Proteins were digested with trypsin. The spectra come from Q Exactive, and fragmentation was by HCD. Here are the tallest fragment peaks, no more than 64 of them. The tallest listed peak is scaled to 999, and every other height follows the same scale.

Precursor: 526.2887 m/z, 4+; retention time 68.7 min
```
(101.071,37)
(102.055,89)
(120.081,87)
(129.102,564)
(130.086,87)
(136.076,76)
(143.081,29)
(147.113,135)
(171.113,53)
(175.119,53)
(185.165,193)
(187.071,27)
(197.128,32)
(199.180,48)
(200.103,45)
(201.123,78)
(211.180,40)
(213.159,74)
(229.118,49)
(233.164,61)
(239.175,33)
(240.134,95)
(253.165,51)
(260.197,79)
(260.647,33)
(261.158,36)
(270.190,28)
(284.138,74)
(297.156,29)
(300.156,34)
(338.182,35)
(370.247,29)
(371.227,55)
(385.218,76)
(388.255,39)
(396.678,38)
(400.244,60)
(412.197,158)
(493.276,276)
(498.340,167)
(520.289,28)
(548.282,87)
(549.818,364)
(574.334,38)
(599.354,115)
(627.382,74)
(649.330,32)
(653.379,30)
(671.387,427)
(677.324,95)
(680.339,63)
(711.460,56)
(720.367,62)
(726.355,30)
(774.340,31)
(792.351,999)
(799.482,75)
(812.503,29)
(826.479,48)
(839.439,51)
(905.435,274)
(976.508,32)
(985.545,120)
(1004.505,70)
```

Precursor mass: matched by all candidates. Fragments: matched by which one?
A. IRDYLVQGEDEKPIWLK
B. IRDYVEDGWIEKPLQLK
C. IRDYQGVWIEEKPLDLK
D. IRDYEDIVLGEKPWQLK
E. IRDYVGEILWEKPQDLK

D, sequence IRDYEDIVLGEKPWQLK.

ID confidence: 99%
Fragment matches:
* 147.113 = y1+
* 260.197 = y2+
* 388.255 = y3+
* 574.334 = y4+
* 671.387 = y5+
* 799.482 = y6+
* 400.244 = y6++
* 985.545 = y8+
* 493.276 = y8++
* 549.818 = y9++
* 599.354 = y10++
* 270.190 = b2+
* 385.218 = b3+
* 548.282 = b4+
* 677.324 = b5+
* 792.351 = b6+
* 396.678 = b6++
* 905.435 = b7+
* 1004.505 = b8+
* 129.102 = y1-H2O+
* 130.086 = y1-NH3+
* 370.247 = y3-H2O+
* 371.227 = y3-NH3+
* 253.165 = b2-NH3+
* 774.340 = b6-H2O+
* 520.289 = a4+
* 649.330 = a5+
* 976.508 = a8+
* 171.113 = internal LG
* 185.165 = internal IV-CO
* 187.071 = internal GE
* 201.123 = internal DI-CO
* 213.159 = internal IV
* 229.118 = internal DI
* 284.138 = internal PW
* 300.156 = internal LGE
* 412.197 = internal PWQ
* 101.071 = imm Q
* 102.055 = imm E
* 136.076 = imm Y